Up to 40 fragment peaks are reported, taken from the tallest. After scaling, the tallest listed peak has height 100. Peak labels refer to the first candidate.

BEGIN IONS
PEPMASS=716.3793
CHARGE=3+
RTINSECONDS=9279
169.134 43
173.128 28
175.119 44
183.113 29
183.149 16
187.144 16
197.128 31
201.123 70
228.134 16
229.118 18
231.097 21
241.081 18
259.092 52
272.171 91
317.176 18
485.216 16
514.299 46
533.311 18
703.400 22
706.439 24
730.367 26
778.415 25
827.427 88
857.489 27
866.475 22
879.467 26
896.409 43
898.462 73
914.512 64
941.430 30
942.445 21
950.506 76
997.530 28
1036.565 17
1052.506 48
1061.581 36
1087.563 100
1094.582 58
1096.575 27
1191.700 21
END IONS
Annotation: [(175.119, "y1 +R"), (778.415, "y7"), (879.467, "y8 +T"), (950.506, "y9 +A"), (1087.563, "y10 +H"), (229.118, "b2 +EV"), (201.123, "a2")]
Leading candidate: EVYNQISLLHATYQALAGR (prob. 0.90)
Molecular formula: C96H151N27O29
Precursor mass error: -0.5 ppm
Explained intensity: 24%
Bond coverage: 6 of 18
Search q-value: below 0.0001
From protein: Putative heat shock protein 70 (Hsp70)-interacting protein (G4VMR7)
Position in protein: 397-415
Taxon: Schistosoma mansoni
Residues whose order the peaks leave open: E1-V2, Y3-L9, Y13-G18

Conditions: Species of origin: Schistosoma mansoni. Sample conditions: material: male posterior third (back end); time: adult, 45 days after mouse infection; sex: male. The digestion used trypsin.